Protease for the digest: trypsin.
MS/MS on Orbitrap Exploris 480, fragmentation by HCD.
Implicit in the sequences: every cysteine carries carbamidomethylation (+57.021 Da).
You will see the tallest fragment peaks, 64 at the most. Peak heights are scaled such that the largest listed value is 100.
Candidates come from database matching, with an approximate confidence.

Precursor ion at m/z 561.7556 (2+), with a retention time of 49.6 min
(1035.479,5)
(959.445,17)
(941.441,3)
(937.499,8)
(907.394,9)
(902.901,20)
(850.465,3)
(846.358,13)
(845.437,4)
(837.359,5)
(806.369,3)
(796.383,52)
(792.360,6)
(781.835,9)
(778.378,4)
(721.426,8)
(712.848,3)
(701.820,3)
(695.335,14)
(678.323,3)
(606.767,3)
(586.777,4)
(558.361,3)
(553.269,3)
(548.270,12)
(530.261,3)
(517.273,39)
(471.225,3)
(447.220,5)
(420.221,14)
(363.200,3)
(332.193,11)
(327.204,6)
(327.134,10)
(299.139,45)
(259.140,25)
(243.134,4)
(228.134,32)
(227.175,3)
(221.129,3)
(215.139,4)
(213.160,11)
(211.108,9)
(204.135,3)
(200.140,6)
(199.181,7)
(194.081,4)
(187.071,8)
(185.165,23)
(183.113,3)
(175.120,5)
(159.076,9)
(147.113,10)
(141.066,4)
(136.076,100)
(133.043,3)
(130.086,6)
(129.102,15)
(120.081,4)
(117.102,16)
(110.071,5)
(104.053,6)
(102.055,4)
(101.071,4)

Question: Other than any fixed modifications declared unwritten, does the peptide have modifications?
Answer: No modifications to list.

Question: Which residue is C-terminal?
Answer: Lysine [K].

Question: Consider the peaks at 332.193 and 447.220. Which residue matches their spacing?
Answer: The spacing of 115.027 matches aspartate (D), whose residue mass is 115.027.

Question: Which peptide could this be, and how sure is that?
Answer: YYTFTDGQK
ID confidence: highly likely
Next best: none close

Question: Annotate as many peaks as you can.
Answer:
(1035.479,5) [unassigned]
(959.445,17) [y8+]
(941.441,3) [y8-H2O+]
(937.499,8) [unassigned]
(907.394,9) [unassigned]
(902.901,20) [unassigned]
(850.465,3) [unassigned]
(846.358,13) [unassigned]
(845.437,4) [unassigned]
(837.359,5) [unassigned]
(806.369,3) [unassigned]
(796.383,52) [y7+]
(792.360,6) [unassigned]
(781.835,9) [unassigned]
(778.378,4) [y7-H2O+]
(721.426,8) [unassigned]
(712.848,3) [unassigned]
(701.820,3) [unassigned]
(695.335,14) [y6+]
(678.323,3) [unassigned]
(606.767,3) [unassigned]
(586.777,4) [unassigned]
(558.361,3) [unassigned]
(553.269,3) [unassigned]
(548.270,12) [y5+]
(530.261,3) [y5-H2O+]
(517.273,39) [unassigned]
(471.225,3) [y8-H2O++]
(447.220,5) [y4+]
(420.221,14) [unassigned]
(363.200,3) [unassigned]
(332.193,11) [y3+]
(327.204,6) [unassigned]
(327.134,10) [b2+]
(299.139,45) [a2+]
(259.140,25) [unassigned]
(243.134,4) [unassigned]
(228.134,32) [unassigned]
(227.175,3) [unassigned]
(221.129,3) [unassigned]
(215.139,4) [unassigned]
(213.160,11) [unassigned]
(211.108,9) [unassigned]
(204.135,3) [unassigned]
(200.140,6) [unassigned]
(199.181,7) [unassigned]
(194.081,4) [unassigned]
(187.071,8) [unassigned]
(185.165,23) [unassigned]
(183.113,3) [unassigned]
(175.120,5) [unassigned]
(159.076,9) [unassigned]
(147.113,10) [y1+]
(141.066,4) [unassigned]
(136.076,100) [immonium Y]
(133.043,3) [unassigned]
(130.086,6) [y1-NH3+]
(129.102,15) [y1-H2O+]
(120.081,4) [immonium F]
(117.102,16) [unassigned]
(110.071,5) [unassigned]
(104.053,6) [unassigned]
(102.055,4) [unassigned]
(101.071,4) [immonium Q]
Probable second peptide in the scan: VQVILECTEHKDSGMPGTSR (4+, m/z 561.77): y1+ (175.120), b2+ (228.134), b3+ (327.204), y3+ (363.200), y4+ (420.221), y5+ (517.273), y9+ (907.394)